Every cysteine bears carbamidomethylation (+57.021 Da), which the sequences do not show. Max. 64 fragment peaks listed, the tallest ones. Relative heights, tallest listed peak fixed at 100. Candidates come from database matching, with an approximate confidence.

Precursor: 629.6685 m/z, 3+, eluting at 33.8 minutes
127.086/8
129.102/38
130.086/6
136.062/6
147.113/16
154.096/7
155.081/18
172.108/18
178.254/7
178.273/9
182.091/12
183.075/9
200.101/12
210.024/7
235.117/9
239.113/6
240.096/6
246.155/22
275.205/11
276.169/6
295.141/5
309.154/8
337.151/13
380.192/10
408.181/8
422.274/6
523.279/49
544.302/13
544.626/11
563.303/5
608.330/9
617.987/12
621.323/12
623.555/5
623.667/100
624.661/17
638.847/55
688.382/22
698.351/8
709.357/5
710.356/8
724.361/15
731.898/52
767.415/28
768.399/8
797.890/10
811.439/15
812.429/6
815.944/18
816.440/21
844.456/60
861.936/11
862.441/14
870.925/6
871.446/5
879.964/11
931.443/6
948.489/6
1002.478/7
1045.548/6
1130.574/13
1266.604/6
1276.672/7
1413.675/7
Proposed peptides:
  QAGPASVPLRTEEEFKK, probability 99%
Calculated monoisotopic mass: 1885.9898 Da
Share of listed intensity explained: 66%
Backbone bonds with an ion: 10 of 16
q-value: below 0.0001
Protein's organism: Mus musculus
Stretches of unproven order: P8-E14
Fragment assignments:
ion	m/z
prec-18^3	623.667
y15^2	844.456
y10^2	638.847
y12^2	731.898
y1-18	129.102
y13^2	767.415
y11^2	688.382
y14^2+i	816.440
int GP	155.081
a2	172.108
y14^2	815.944
y1	147.113
b14-18^2	724.361
b16-17^2	862.441
b4-17	337.151
b2-18	182.091
b2	200.101
y2	275.205
b16-18^2	861.936
y16^2	879.964
b15-18^2	797.890
b2-17	183.075
b5-17	408.181
int GP-28	127.086
y10	1276.672
y1-17	130.086
b3-18	239.113
y3	422.274
int FK	276.169
b3-17	240.096
y15^3	563.303
y16-17^2	871.446

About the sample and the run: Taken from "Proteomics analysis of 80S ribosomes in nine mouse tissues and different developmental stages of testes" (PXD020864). Derived from Mus musculus. Recorded for this sample: material: liver; time: adult; extract: 80S ribosome (monosome) proteins. The digestion used trypsin. The measurements used Orbitrap Fusion Lumos as the mass spectrometer and HCD for fragmentation.